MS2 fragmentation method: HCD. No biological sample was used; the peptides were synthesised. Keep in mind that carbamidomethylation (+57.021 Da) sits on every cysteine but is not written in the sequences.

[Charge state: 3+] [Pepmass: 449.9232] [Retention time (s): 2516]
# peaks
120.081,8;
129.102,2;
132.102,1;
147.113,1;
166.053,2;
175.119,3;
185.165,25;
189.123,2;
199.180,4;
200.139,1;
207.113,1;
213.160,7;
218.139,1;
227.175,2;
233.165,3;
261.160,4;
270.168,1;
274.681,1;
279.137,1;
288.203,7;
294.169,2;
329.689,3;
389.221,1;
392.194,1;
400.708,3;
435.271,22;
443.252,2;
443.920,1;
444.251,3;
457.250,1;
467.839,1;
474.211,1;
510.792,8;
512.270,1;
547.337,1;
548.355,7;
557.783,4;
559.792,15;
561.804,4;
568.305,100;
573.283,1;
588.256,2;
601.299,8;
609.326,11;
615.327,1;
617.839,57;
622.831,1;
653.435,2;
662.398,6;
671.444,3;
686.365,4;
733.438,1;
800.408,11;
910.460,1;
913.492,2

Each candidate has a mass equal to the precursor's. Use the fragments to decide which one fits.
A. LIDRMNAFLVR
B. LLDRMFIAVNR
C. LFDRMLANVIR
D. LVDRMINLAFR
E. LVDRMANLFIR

E, which is LVDRMANLFIR. Match counts for b and y ions: 3 for A, 3 for B, 4 for C, 7 for D and 18 for E.

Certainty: 99%
Annotated peaks:
175.119: y1
288.203: y2
435.271: y3
218.139: y3^2+
548.355: y4
274.681: y4^2+
662.398: y5
733.438: y6
510.792: y8^2+
568.305: y9^2+
617.839: y10^2+
213.160: b2
615.327: b5
686.365: b6
800.408: b7
400.708: b7^2+
913.492: b8
457.250: b8^2+
559.792: y9-17^2+
609.326: y10-17^2+
392.194: b7-17^2+
185.165: a2
443.920: p-18^3+
444.251: p-17^3+
233.165: int. LF-28
261.160: int. LF
474.211: int. DRMA
120.081: imm(F)